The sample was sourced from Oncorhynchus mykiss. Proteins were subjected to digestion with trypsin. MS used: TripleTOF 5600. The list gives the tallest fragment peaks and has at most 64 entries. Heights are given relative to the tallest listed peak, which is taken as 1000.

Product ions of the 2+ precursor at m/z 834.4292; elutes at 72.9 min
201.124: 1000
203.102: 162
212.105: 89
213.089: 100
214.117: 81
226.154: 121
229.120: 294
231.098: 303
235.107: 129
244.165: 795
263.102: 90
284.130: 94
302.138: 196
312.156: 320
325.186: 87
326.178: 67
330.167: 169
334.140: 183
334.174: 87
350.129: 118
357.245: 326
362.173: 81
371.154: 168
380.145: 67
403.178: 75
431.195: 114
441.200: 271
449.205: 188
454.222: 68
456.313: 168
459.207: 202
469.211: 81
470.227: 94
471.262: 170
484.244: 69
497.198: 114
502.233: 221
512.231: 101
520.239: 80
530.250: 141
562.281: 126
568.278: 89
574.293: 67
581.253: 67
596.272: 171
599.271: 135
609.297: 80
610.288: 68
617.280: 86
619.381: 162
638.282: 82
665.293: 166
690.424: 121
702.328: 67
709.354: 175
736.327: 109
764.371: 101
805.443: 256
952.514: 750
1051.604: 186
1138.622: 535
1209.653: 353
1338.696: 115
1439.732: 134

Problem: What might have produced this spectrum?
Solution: DITEASVFDAYVLPK (very high, 99%)

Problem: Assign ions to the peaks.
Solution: a2 at 201.12, internal TE-CO at 203.10, internal TE-H2O at 213.09, y2-H2O at 226.15, b2 at 229.12, internal TE at 231.10, internal AY at 235.11, y2 at 244.17, internal FD at 263.10, internal TEA at 302.14, b3-H2O at 312.16, b3 at 330.17, internal FDA at 334.14, internal SVF at 334.17, y3 at 357.25, internal VFD at 362.17, b4-H2O at 441.20, internal SVFD at 449.21, y4 at 456.31, b4 at 459.21, b5-H2O at 512.23, b5 at 530.25, b6-H2O at 599.27, b6 at 617.28, y5 at 619.38, y6 at 690.42, y7 at 805.44, y8 at 952.51, y10 at 1138.62, y11 at 1209.65, y12 at 1338.70, y13 at 1439.73

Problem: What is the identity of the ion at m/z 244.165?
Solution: The ion y2 accounts for m/z 244.165: the last 2 residues (PK), charge 1+.

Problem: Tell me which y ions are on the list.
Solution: y2, y3, y4, y5, y6, y7, y8, y10, y11, y12 and y13.